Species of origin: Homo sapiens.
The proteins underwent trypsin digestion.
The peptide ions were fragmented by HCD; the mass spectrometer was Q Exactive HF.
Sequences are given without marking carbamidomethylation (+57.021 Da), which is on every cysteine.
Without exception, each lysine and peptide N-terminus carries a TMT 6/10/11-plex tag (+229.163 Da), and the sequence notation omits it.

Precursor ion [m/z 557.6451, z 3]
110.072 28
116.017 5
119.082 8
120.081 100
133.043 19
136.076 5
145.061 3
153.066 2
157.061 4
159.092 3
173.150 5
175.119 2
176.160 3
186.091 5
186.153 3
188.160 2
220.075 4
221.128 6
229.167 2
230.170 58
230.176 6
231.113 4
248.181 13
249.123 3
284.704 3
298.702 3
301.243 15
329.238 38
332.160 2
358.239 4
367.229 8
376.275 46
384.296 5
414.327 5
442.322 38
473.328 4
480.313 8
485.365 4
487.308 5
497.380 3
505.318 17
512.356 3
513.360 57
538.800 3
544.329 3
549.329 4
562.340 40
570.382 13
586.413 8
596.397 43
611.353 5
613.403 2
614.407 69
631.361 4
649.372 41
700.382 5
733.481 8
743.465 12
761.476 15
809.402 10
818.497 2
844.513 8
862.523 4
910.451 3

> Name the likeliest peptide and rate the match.
VIATFTCSGEK 0.99

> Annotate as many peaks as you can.
F immonium at 120.081; C(cam) immonium at 133.043; internal-SG at 145.061; internal-TF-CO at 221.128; tag ion at 230.170; internal-TF-H2O at 231.113; internal-TF at 249.123; a1 at 301.243; b1 at 329.238; y1 at 376.275; a2 at 414.327; b2 at 442.322; a3 at 485.365; y2-H2O at 487.308; y2 at 505.318; b3 at 513.360; y3-H2O at 544.329; y3 at 562.340; a4 at 586.413; b4-H2O at 596.397; b4 at 614.407; y4-H2O at 631.361; y4 at 649.372; a5 at 733.481; b5-H2O at 743.465; b5 at 761.476; y5 at 809.402; b6-H2O at 844.513; b6 at 862.523; y6 at 910.451

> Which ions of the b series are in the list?
b1, b2, b3, b4, b5 and b6.

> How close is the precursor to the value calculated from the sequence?
The error is +1.2 ppm relative to the theoretical m/z of 557.6444.